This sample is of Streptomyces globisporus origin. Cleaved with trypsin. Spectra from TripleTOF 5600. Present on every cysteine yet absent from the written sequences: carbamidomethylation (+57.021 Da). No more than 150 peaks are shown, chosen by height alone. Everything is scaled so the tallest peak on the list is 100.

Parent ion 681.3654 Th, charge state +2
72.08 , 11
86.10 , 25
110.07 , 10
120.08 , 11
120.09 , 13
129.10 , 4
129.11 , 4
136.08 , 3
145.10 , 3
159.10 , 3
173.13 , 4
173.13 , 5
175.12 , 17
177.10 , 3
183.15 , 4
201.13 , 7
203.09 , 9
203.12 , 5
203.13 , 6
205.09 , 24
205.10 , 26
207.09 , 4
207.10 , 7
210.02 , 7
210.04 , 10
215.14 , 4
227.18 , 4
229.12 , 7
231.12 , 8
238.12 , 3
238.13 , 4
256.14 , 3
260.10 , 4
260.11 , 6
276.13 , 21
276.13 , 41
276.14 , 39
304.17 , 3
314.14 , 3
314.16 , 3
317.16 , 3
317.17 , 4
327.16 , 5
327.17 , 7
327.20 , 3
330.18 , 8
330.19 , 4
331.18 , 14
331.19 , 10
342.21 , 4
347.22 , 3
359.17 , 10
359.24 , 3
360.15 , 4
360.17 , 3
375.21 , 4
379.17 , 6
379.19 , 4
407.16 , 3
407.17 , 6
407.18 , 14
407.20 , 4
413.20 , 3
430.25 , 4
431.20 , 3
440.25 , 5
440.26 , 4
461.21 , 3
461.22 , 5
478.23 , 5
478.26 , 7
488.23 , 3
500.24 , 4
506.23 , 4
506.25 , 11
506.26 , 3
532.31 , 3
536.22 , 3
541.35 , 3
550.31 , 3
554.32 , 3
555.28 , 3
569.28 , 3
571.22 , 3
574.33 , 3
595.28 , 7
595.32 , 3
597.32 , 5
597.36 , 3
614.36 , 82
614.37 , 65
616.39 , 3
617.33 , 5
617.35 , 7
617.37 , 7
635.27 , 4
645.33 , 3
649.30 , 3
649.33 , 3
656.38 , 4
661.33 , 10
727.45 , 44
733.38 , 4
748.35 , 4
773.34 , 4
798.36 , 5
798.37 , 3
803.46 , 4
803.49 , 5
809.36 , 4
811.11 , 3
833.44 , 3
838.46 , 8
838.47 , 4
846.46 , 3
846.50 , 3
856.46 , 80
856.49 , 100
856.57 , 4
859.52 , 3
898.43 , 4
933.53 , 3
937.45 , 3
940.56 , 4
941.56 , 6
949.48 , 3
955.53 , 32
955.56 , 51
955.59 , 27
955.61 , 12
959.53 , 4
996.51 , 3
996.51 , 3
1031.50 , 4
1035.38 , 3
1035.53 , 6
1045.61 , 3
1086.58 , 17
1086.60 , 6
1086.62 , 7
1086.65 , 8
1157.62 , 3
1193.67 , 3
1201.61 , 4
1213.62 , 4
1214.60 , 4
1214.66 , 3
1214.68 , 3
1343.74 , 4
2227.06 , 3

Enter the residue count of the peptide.
The peptide is 13 residues long.

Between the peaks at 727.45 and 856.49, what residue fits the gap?
The two peaks differ by 129.04; this matches glutamate (E), residue mass 129.04.

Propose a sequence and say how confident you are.
FGAMVEIPSAALR, probability 0.99

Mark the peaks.
86.10 [immonium L/I], 120.08 [immonium F], 177.10 [a2], 205.09 [b2], 260.11 [GAM internal], 276.13 [b3], 342.21 [y3-NH3], 359.17 [GAMV internal], 359.24 [y3], 407.17 [b4], 431.20 [AMVE internal], 488.23 [b5-H2O], 506.25 [b5], 614.36 [y6], 727.45 [y7], 838.47 [y8-H2O], 856.49 [y8], 955.56 [y9], 1086.60 [y10], 1157.62 [y11], 1214.66 [y12]

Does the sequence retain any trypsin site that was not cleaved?
No.